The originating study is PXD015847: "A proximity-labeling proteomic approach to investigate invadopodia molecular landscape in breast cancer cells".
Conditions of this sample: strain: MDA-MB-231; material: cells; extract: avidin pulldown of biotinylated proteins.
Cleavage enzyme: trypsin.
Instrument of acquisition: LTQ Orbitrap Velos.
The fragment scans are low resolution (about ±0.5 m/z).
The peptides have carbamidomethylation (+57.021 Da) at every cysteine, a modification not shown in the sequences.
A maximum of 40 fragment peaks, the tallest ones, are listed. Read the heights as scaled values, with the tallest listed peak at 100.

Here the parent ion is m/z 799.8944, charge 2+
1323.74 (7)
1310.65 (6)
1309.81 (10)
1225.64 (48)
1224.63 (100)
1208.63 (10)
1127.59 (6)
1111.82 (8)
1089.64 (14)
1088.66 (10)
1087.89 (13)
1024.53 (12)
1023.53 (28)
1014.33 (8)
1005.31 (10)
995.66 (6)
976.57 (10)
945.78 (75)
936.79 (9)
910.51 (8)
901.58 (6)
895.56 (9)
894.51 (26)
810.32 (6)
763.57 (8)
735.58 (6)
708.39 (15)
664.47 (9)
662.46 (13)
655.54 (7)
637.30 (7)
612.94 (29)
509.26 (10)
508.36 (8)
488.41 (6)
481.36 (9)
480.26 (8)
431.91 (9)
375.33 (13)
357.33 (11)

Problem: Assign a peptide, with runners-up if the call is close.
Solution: KFVPGCFVCLESR
Estimated confidence: 99%

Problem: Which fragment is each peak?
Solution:
357.33: b3-H2O
375.33: b3
612.94: y10 2+
662.46: y11 2+
664.47: y5
763.57: y6
910.51: y7
1127.59: y9
1208.63: b10
1224.63: y10
1225.64: y10 isotope
1323.74: y11

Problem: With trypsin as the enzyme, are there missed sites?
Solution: Missed after K1; count 1.

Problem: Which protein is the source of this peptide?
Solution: CUB domain-containing protein 1 (CDCP1, Q9H5V8), residues 369 to 381.